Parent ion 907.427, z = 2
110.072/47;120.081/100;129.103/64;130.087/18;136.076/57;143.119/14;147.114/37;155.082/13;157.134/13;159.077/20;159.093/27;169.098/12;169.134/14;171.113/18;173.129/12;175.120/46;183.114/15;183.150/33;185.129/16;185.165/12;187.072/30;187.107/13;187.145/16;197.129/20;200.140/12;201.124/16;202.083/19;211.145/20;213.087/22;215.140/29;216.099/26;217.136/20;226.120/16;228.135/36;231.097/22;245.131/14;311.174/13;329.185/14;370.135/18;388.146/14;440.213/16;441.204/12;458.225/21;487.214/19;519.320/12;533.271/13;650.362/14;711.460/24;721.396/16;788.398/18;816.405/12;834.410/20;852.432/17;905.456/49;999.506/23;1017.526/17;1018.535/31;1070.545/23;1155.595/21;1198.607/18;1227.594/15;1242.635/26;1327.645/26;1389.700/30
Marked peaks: 147.11 (y1), 519.32 (y5), 650.36 (y6), 721.40 (y7), 852.43 (y8), 999.51 (y9), 1070.55 (y10), 1198.61 (y11), 1327.65 (y12), 187.07 (b2), 388.15 (b4), 487.21 (b5), 129.10 (y1-H2O), 130.09 (y1-NH3), 370.14 (b4-H2O), 159.08 (a2), 120.08 (Imm-F)
Call: DASNVEQAFMAMTSAIK (confident)
Calculated mass: 1812.8386 Da
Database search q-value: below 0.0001
Measured neutral mass: 1812.839 Da
Order taken from the database: D1-A2, S3-N4, T13-I16

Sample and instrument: The digestion used trypsin. Fragmentation used: HCD.